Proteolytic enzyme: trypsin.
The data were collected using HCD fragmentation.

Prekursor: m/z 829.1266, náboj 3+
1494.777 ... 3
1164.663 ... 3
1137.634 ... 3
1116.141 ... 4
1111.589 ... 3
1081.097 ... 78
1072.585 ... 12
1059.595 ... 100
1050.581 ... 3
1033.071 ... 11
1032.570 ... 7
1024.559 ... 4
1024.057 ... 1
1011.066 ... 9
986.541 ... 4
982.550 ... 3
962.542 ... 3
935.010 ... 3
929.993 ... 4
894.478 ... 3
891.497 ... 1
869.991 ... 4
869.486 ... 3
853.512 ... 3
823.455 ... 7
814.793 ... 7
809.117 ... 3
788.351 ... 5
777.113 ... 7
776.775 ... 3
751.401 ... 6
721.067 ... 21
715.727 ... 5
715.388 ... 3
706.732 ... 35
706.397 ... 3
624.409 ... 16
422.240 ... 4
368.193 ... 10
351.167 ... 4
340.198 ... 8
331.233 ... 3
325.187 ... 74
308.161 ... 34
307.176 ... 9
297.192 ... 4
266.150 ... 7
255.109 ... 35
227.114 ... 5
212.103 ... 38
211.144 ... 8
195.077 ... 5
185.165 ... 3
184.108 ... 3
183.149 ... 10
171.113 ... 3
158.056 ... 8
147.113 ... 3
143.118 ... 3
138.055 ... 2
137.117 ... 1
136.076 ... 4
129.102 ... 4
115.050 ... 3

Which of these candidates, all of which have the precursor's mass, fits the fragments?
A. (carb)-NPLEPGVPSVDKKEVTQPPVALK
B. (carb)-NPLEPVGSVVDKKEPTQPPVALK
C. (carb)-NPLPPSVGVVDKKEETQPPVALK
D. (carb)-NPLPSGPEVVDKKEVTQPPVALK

Answer C: (carb)-NPLPPSVGVVDKKEETQPPVALK. b and y ion matches: 10 for A, 10 for B, 14 for C and 11 for D.

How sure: 99%
Identified fragments: {"147.113": "y1", "331.233": "y3", "624.409": "y6", "853.512": "y8", "982.550": "y9", "869.486": "y16++", "962.542": "y18++", "1011.066": "y19++", "1059.595": "y20++", "706.732": "y20+++", "1116.141": "y21++", "1164.663": "y22++", "776.775": "y22+++", "158.056": "b1", "255.109": "b2", "368.193": "b3", "129.102": "y1-H2O", "1050.581": "y20-H2O++", "351.167": "b3-NH3", "227.114": "a2", "340.198": "a3", "823.455": "precursor-NH3+++", "422.240": "internal QPPV", "777.113": "y22+++ isotope", "869.991": "y16++ isotope"}